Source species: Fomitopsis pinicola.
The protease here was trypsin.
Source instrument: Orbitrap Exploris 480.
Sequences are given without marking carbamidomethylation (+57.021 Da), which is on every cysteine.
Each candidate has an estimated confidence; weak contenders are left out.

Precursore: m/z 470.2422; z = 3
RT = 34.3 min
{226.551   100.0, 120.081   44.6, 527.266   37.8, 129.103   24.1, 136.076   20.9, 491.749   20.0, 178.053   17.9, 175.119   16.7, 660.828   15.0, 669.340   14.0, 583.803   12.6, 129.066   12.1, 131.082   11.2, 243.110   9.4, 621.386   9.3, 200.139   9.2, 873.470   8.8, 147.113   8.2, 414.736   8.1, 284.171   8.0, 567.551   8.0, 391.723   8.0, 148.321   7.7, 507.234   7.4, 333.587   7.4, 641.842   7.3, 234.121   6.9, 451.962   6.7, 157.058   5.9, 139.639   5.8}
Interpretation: AGNLANSMATFRR
Chance of being right: 99%
Mods: none
Formula: C58H97N21O18S
Calculated monoisotopic mass: 1407.7041 Da
Intensity explained: 38%
Bond coverage: 6 of 12
Protein: Uncharacterized protein (FOMPIDRAFT_50029, S8DPV5)
Measured neutral mass: 1407.705 Da
Residues the ladder does not order: N6-R12
What each peak is: imm F at 120.081, y9^2 at 527.266, y8^2 at 491.749, y1 at 175.119, y12-NH3^2 at 660.828, y12^2 at 669.340, y10^2 at 583.803, b2 at 129.066, b3 at 243.110